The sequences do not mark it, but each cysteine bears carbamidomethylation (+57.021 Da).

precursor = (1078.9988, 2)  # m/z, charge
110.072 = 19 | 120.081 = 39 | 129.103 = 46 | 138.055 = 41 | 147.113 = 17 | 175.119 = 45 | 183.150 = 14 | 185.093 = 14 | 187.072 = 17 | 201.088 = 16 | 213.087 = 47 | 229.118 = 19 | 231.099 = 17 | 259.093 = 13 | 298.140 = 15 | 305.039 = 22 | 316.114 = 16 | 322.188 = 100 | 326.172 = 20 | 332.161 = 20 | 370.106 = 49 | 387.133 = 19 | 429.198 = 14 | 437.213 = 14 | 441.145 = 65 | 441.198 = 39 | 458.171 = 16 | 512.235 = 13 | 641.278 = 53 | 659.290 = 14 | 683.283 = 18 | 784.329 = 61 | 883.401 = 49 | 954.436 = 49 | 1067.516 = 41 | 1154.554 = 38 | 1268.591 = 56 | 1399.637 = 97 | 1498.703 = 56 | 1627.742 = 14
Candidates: {"ETIDAEVMNSLAVTMDDFR": "firm, 99%"}
PTMs: none
Precursor mass error: +3.0 ppm
Share of listed intensity explained: 72%
Bond coverage: 14 of 18
Source protein: Transitional endoplasmic reticulum ATPase (VCP, P55072)
Protein positions: 435-453
Precursor neutral mass: 2155.983 Da
Order taken from the database: E1-T2, I3-A5, M15-D16
What each peak is: y2 at 322.188, y12 at 1399.637, y6 at 784.329, y11 at 1268.591, y13 at 1498.703, b6-H2O at 641.278, y7 at 883.401, y8 at 954.436, b2-H2O at 213.087, y1 at 175.119, y9 at 1067.516, immonium F at 120.081, b4-H2O at 441.198, y10 at 1154.554, b3-H2O at 326.172, int. ID at 229.118, y5 at 683.283, b2 at 231.099, int. DA at 187.072, int. DAE at 316.114, int. AE at 201.088, b6 at 659.290, y14 at 1627.742, int. IDAE at 429.198, y3 at 437.213, b5-H2O at 512.235

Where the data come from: Organism(s): Homo sapiens. Conditions of this sample: material: kidney tissue; method: LC-MS/MS, Q Exactive HF. Fragmentation mode: HCD.